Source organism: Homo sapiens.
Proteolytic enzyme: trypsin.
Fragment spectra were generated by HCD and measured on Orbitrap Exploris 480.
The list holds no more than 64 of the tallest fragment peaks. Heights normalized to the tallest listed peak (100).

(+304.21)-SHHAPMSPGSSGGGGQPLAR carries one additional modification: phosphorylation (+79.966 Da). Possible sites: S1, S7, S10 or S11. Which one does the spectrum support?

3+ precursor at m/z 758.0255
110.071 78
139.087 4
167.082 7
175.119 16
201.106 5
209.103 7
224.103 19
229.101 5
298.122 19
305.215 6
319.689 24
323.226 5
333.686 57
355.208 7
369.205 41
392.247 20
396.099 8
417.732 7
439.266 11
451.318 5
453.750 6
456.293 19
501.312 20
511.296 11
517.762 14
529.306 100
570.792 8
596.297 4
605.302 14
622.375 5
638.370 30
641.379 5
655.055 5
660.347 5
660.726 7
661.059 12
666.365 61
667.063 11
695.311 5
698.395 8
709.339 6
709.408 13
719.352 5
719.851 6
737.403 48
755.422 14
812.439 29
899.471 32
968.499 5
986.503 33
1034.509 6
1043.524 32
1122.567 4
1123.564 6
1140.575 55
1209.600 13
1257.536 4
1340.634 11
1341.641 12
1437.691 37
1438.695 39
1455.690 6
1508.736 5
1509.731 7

S7 fits y11 at 986.503, y12 at 1043.524 and y13 at 1140.575; the alternative, S10, fails to. It is S7, and not S11, that fits y10 at 899.471, y11 at 986.503 and y13 at 1140.575. The modification must be on S7, not on S1, to fit b3++ at 333.686, b2 at 529.306 and b3 at 666.365. The modified residue is S7: (+304.21)-SHHAPMS(+79.97)PGSSGGGGQPLAR.

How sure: 0.99
Interpreted peaks: 529.306 is b2; 110.071 is immonium H; 666.365 is b3; 333.686 is b3++; 1140.575 is y13; 737.403 is b4; 369.205 is b4++; 1438.695 is y16-H3PO4 isotope; 1437.691 is y16-H3PO4; 986.503 is y11; 899.471 is y10; 1043.524 is y12; 638.370 is a3; 812.439 is y9; 501.312 is a2; 392.247 is b1; 456.293 is y4; 175.119 is y1; 605.302 is y14-H3PO4++; 755.422 is y8; 517.762 is b7-H3PO4++; 709.408 is a4; 1209.600 is y14-H3PO4; 1341.641 is y15-H3PO4 isotope; 511.296 is b2-H2O; 439.266 is y4-NH3; 1340.634 is y15-H3PO4; 570.792 is y13++; 396.099 is internal-PMS(+79.97); 698.395 is y7; 209.103 is internal-HA; 1509.731 is y17-H3PO4 isotope; 417.732 is b5++; 305.215 is whole tag; 1034.509 is b7-H3PO4; 719.851 is y16-H3PO4++ isotope; 1508.736 is y17-H3PO4; 719.352 is y16-H3PO4++; 968.499 is y11-H2O; 641.379 is y6; 201.106 is internal-PM-CO; 229.101 is internal-PM; 1122.567 is y13-H2O